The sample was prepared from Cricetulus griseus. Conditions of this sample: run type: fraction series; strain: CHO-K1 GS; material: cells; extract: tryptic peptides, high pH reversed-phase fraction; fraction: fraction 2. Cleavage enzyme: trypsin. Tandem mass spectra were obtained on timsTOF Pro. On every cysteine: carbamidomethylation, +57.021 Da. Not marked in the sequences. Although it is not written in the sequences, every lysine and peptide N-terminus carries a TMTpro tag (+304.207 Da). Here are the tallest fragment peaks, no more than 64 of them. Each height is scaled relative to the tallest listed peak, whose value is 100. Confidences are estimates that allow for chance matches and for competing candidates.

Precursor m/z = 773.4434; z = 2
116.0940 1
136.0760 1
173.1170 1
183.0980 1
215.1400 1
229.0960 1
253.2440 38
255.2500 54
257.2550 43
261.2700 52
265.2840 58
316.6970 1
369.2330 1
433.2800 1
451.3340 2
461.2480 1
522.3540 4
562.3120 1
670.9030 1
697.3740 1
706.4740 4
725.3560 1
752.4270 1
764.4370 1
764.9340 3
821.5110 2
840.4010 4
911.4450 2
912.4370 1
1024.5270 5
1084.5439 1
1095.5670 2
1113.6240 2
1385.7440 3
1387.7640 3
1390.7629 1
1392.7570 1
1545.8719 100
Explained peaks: 522.3540 -> y2 +AK, 706.4740 -> y4 +AL, 821.5110 -> y5 +D, 1113.6240 -> y7 +EY, 433.2800 -> b1 +Q, 562.3120 -> b2 +E, 840.4010 -> b4 +YD, 911.4450 -> b5 +A, 1024.5270 -> b6 +L, 1095.5670 -> b7 +A, 697.3740 -> a3, 764.4370 -> parent-H2O^2, 764.9340 -> parent-NH3^2, 1545.8719 -> parent, 136.0760 -> immonium Y
Top hit: QEYDALAK - 90%
Modified residues: only the fixed ones; Chemical formula: C57[13C]14H114N12[15N]4O21; Error: +1.7 ppm; Matched intensity: 33%; Precursor neutral mass: 1544.872 Da; Residues whose order the peaks leave open: none